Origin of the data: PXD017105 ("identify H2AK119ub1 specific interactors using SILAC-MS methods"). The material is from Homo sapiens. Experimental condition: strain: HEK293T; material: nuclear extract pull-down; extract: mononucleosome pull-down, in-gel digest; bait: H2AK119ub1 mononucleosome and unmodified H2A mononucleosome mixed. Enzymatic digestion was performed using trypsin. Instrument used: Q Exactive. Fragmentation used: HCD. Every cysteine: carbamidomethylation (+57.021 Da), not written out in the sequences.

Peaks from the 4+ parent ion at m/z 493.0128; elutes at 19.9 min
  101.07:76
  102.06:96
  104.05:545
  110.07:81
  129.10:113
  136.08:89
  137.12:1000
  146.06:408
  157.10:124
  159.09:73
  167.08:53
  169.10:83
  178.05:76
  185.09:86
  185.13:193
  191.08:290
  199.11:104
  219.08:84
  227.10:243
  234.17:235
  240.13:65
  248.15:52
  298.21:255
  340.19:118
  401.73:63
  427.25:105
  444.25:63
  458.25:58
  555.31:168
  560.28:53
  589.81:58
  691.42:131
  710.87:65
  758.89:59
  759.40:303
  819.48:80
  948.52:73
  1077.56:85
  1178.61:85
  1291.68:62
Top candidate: MSPK(+8)PELTEEQK(+8)QEIR(+10)
Probability: 99%
Chemical formula: C64[13C]18H139N15[15N]8O29S
Calculated mass: 1968.0196 Da
Mass error: +1.2 ppm
Bond coverage: 13 of 15
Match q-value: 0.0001
Protein match: Centrin-2 (CETN2, P41208)
Order not shown by the fragments: M1-S2, P3-K4
Identified fragments: 104.05 imm. M | 759.40 y12^2 | 191.08 a2 | 298.21 y2 | 227.10 PE internal | 234.17 PK(+8) internal | 185.13 y1 | 555.31 y4 | 691.42 y5 | 157.10 SP-CO internal | 340.19 PEL internal | 427.25 y3 | 199.11 PE-CO internal | 102.06 imm. E | 185.09 SP internal | 1178.61 y9 | 1077.56 y8 | 219.08 b2 | 819.48 y6 | 101.07 imm. Q | 948.52 y7 | 710.87 y11^2 | 401.73 y6-NH3^2 | 1291.68 y10 | 589.81 y9^2 | 167.08 SP-H2O internal